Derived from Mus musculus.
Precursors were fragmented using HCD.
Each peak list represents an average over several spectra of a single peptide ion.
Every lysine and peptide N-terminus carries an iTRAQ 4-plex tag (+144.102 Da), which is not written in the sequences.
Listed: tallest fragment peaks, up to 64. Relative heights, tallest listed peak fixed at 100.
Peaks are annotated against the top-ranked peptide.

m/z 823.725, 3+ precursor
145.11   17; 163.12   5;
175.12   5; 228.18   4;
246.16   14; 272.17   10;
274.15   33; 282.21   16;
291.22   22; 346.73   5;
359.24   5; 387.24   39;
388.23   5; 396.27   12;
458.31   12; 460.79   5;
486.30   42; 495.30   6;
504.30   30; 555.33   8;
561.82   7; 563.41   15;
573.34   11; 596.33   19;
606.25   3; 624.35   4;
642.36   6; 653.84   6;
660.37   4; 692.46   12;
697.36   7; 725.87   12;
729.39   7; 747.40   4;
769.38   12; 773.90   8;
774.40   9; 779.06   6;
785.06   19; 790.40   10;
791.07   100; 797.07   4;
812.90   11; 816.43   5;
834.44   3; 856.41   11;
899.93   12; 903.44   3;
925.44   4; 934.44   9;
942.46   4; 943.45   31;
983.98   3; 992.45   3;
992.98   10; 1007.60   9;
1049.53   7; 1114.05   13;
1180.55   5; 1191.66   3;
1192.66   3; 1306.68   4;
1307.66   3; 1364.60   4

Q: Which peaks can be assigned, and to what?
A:
291.22  y1 +K
563.41  y2 +K
282.21  y2²⁺
692.46  y3 +E
346.73  y3²⁺
396.27  y4²⁺ +V
460.79  y5²⁺ +E
1007.60  y6 +S
504.30  y6²⁺
561.82  y7²⁺ +D
274.15  b1 +E
387.24  b2 +L
486.30  b3 +V
573.34  b4 +S
660.37  b5 +S
747.40  b6 +S
834.44  b7 +S
1180.55  b11
495.30  y6-H2O²⁺
596.33  y8-H3PO4²⁺
1306.68  y9-H3PO4
653.84  y9-H3PO4²⁺
697.36  y10-H3PO4²⁺
725.87  y11-H3PO4²⁺
769.38  y12-H3PO4²⁺
812.90  y13-H3PO4²⁺
856.41  y14-H3PO4²⁺
899.93  y15-H3PO4²⁺
943.45  y16-H3PO4²⁺
992.98  y17-H3PO4²⁺
1049.53  y18-H3PO4²⁺
555.33  b4-H2O
642.36  b5-H2O
729.39  b6-H2O
816.43  b7-H2O
1364.60  b13-H3PO4
246.16  a1
359.24  a2
458.31  a3
791.07  precursor-H3PO4³⁺
145.11  intact tag
388.23  b2 isotope
1307.66  y9-H3PO4 isotope

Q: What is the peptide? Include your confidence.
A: ELVSSSSSGSDS(+79.97)DSEVEKK
Probability: 95%